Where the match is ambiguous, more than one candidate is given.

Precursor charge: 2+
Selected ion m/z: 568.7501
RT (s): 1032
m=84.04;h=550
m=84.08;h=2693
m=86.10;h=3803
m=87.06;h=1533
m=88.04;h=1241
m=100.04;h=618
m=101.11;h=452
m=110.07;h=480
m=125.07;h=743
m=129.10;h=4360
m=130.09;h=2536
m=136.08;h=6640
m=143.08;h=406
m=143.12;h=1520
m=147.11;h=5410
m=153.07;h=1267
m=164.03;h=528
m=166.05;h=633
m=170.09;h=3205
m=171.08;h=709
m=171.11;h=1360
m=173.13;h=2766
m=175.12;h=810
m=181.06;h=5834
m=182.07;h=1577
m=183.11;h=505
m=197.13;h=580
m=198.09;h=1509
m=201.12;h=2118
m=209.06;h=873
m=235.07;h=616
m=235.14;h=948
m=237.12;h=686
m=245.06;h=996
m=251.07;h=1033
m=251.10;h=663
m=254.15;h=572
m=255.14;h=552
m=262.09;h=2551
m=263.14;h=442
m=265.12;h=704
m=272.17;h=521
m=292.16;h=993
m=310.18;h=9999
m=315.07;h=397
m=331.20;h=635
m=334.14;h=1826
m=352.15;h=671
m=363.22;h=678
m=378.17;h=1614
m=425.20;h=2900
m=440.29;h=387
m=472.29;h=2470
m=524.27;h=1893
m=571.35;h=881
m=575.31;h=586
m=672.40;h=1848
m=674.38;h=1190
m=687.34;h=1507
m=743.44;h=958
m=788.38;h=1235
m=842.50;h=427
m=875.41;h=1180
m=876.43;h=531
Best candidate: NM(ox)STYVDYK
Chance of being right: 99%
Mods: oxidation on M2 | Elemental formula: C49H73N11O18S | Monoisotopic mass: 1135.4856 Da | Precursor error: +0.1 ppm | Explained intensity: 53% | Bond coverage: 7 of 8 | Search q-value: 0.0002 | Precursor neutral mass: 1135.486 Da | Stretches of unproven order: N1-M2
Ions assigned:
310.18,y2
136.08,Imm-Y
147.11,y1
129.10,y1-H2O
425.20,y3
84.08,Imm-K-NH3
262.09,b2
130.09,y1-NH3
524.27,y4
334.14,internal STY-H2O
378.17,internal YVD
87.06,a1
198.09,b2-CH4SO
687.34,y5
88.04,Imm-D
788.38,y6
875.41,y7
245.06,b2-NH3
292.16,y2-H2O
352.15,internal STY
101.11,Imm-K

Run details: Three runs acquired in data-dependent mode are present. Digest: trypsin. Acquired with HCD fragmentation.